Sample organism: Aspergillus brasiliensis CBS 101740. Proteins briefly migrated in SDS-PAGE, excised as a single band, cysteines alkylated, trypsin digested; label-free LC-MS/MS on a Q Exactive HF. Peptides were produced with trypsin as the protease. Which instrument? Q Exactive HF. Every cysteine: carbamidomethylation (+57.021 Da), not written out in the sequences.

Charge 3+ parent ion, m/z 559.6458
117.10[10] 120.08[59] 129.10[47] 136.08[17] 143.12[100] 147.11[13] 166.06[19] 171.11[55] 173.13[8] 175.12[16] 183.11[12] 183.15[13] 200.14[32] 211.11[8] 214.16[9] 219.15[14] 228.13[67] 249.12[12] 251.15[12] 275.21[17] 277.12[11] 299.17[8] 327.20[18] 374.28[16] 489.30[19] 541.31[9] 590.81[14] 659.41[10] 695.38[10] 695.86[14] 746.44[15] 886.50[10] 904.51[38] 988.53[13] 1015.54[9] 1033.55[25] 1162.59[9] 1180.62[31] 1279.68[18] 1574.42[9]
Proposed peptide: AVVQVFEGTSGIDVKK
Assignment confidence: confident, 99%
Molecular formula: C75H125N19O24
Precursor mass error: +0.6 ppm
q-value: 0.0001
From protein: Vacuolar proton pump subunit B (ASPBRDRAFT_412521, A0A1L9UY17)
Observed mass: 1675.916 Da
Order not shown by the fragments: A1-V2, V3-Q4, G8-T9, G11-I12
Annotated peaks:
117.10[10][?] 120.08[59][imm(F)] 129.10[47][y1-H2O] 136.08[17][?] 143.12[100][a2] 147.11[13][y1] 166.06[19][?] 171.11[55][b2] 173.13[8][?] 175.12[16][?] 183.11[12][?] 183.15[13][?] 200.14[32][internal-VQ-CO] 211.11[8][?] 214.16[9][?] 219.15[14][?] 228.13[67][internal-VQ] 249.12[12][internal-FE-CO] 251.15[12][?] 275.21[17][y2] 277.12[11][internal-FE] 299.17[8][?] 327.20[18][internal-VVQ] 374.28[16][y3] 489.30[19][y4] 541.31[9][?] 590.81[14][y11²⁺] 659.41[10][y6] 695.38[10][y13-H2O²⁺] 695.86[14][y13-NH3²⁺] 746.44[15][y7] 886.50[10][y9-H2O] 904.51[38][y9] 988.53[13][?] 1015.54[9][y10-H2O] 1033.55[25][y10] 1162.59[9][y11-H2O] 1180.62[31][y11] 1279.68[18][y12] 1574.42[9][?]